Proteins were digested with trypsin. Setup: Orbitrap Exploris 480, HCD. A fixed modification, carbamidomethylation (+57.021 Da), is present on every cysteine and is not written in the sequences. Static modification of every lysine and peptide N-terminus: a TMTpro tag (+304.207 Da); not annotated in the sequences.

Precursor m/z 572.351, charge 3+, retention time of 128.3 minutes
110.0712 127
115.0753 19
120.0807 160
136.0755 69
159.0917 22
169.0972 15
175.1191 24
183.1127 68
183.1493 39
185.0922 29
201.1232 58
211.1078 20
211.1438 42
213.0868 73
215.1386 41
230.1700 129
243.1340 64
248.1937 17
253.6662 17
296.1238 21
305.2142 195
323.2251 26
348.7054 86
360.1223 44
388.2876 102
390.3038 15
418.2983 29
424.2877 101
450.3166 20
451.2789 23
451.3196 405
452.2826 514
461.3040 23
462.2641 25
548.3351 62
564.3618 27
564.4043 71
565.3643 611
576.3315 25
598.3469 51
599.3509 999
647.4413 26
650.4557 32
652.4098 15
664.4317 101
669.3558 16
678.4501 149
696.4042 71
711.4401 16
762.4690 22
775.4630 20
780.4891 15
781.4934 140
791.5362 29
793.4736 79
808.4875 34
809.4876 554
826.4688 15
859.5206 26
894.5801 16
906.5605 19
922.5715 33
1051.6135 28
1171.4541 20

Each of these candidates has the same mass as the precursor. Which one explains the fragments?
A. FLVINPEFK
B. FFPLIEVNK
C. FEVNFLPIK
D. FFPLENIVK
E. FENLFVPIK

Best fit: B
b and y ions matched in the spectrum: 5 for A, 11 for B, 4 for C, 6 for D and 3 for E.

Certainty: 99%
Peak labels:
  120.0807 immonium F
  183.1493 int(PL-CO)
  211.1438 int(PL)
  215.1386 int(IE-CO)
  243.1340 int(IE)
  305.2142 intact tag
  424.2877 a1
  451.3196 y1
  452.2826 b1
  548.3351 y2-NH3
  565.3643 y2
  599.3509 b2
  664.4317 y3
  696.4042 b3
  775.4630 y4-H2O
  781.4934 a4
  793.4736 y4
  809.4876 b4
  894.5801 a5
  906.5605 y5
  922.5715 b5
  1051.6135 b6